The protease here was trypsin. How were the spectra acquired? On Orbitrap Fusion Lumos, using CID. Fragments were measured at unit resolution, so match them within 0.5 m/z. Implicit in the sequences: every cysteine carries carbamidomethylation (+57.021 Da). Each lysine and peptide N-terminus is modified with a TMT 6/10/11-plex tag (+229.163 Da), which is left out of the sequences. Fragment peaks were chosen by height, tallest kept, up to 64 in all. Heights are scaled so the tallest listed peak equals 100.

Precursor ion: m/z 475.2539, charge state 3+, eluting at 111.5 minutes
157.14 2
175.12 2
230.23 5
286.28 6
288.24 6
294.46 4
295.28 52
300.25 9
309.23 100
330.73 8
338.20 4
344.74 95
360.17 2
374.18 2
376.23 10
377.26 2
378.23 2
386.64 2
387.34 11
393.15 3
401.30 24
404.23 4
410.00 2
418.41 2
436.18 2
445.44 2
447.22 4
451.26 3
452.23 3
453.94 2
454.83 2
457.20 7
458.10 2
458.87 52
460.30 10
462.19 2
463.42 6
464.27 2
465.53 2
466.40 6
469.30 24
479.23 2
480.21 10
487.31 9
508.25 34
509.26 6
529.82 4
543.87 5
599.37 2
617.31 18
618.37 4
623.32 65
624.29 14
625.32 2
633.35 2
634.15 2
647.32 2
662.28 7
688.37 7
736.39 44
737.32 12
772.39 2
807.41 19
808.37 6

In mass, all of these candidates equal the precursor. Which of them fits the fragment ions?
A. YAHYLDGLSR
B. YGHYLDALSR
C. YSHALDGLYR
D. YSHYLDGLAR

Choice C, YSHALDGLYR. Matched b and y ions per candidate: 5 for A, 5 for B, 19 for C and 9 for D.

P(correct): 99%
Marked peaks: 175.12: y1 | 300.25: b3-H2O++ | 309.23: b3++ | 338.20: y2 | 344.74: b4++ or y9+++ | 393.15: b1 | 401.30: b5++ | 404.23: y7++ | 451.26: y3 | 458.87: b6++ | 462.19: b2-H2O | 469.30: precursor-H2O+++ | 480.21: b2 | 487.31: b7++ | 508.25: y4 | 509.26: y4 isotope | 543.87: b8++ | 617.31: b3 | 618.37: b3 isotope | 623.32: y5 | 624.29: y5 isotope | 688.37: b4 | 736.39: y6 | 737.32: y6 isotope | 807.41: y7 | 808.37: y7 isotope